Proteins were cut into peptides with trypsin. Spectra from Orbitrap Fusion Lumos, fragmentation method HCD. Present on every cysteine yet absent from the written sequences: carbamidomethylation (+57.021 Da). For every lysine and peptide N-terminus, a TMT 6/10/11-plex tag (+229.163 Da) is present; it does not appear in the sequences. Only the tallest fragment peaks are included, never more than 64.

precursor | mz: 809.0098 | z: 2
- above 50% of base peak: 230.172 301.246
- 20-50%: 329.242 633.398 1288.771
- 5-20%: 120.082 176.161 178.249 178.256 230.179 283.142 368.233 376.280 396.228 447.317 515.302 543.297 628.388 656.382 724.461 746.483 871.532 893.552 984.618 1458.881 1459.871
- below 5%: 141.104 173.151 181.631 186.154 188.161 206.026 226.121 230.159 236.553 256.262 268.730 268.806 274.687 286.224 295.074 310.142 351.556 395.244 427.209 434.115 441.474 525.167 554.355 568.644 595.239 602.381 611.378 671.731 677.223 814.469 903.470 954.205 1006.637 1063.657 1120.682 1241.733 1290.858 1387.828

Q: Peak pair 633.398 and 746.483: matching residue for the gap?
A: Between the peaks lies a gap of 113.085, matching leucine or isoleucine (L/I), for which the residue mass is 113.084.

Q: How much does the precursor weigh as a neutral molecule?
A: The value is 1616.005 Da, the product of (m/z − 1.00728) and 2.

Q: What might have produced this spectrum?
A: VPAGGLFLWAK
Probability correct: 0.99
Next best: n/a

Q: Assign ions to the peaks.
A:
F immonium	120.082
internal-PAG	226.121
cleaved tag	230.172
internal-PAGG	283.142
a1	301.246
b1	329.242
y1	376.280
internal-PAGGL	396.228
y2	447.317
internal-PAGGLF	543.297
b4	554.355
b5	611.378
y3	633.398
b6	724.461
y4	746.483
b7	871.532
y5	893.552
b8	984.618
y6	1006.637
y7	1063.657
y8	1120.682
b10	1241.733
y10	1288.771

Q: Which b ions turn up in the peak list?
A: b1, b4, b5, b6, b7, b8 and b10.

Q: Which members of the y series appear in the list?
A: y1, y2, y3, y4, y5, y6, y7, y8 and y10.